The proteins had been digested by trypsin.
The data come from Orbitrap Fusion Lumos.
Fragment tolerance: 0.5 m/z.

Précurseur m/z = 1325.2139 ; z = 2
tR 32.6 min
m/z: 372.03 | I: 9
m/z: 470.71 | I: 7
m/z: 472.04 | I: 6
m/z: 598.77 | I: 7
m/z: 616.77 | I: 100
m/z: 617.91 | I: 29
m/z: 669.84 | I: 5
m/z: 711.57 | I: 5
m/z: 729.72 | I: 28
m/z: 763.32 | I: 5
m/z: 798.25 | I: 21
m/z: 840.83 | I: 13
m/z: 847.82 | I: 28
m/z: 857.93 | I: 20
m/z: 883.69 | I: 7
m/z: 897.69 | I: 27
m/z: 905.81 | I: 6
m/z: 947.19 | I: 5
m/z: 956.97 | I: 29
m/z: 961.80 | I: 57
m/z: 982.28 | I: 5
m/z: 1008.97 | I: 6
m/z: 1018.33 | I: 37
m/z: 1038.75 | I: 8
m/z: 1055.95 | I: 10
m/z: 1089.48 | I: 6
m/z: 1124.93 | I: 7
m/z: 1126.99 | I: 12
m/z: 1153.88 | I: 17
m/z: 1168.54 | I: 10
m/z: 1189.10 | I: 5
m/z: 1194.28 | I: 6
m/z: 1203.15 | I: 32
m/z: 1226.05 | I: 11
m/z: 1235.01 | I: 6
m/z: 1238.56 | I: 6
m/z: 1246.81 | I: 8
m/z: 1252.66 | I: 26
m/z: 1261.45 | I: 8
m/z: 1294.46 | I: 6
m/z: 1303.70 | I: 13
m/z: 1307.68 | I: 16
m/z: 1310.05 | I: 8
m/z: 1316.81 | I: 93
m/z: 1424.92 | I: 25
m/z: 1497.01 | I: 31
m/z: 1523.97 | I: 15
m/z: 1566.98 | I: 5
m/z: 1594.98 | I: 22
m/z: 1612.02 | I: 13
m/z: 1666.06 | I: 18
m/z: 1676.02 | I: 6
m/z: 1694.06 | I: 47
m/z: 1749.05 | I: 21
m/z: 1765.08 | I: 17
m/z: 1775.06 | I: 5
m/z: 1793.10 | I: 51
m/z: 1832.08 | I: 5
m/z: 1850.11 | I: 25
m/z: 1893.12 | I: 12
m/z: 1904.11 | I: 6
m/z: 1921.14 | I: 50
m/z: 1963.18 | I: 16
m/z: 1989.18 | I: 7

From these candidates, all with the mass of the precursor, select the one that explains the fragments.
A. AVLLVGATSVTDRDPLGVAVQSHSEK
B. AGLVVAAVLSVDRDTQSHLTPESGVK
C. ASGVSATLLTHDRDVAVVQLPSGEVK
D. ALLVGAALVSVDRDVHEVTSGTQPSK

The answer is ASGVSATLLTHDRDVAVVQLPSGEVK, option C. Ion matches (b and y): 3 for A, 3 for B, 27 for C and 1 for D.

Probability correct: 0.99
Explained peaks: {"729.72": "y7", "1055.95": "y10", "1126.99": "y11", "1226.05": "y12", "1497.01": "y14", "1612.02": "y15", "1749.05": "y16", "1850.11": "y17", "1963.18": "y18", "982.28": "y18++", "1089.48": "y20++", "1124.93": "y21++", "1168.54": "y22++", "1038.75": "b11", "1153.88": "b12", "1424.92": "b14", "1523.97": "b15", "1594.98": "b16", "1694.06": "b17", "847.82": "b17++", "1793.10": "b18", "1921.14": "b19", "711.57": "y7-H2O", "1832.08": "y17-H2O", "883.69": "b10-H2O", "1676.02": "b17-H2O", "1775.06": "b18-H2O", "1904.11": "b19-NH3", "1566.98": "a16", "1666.06": "a17", "1765.08": "a18"}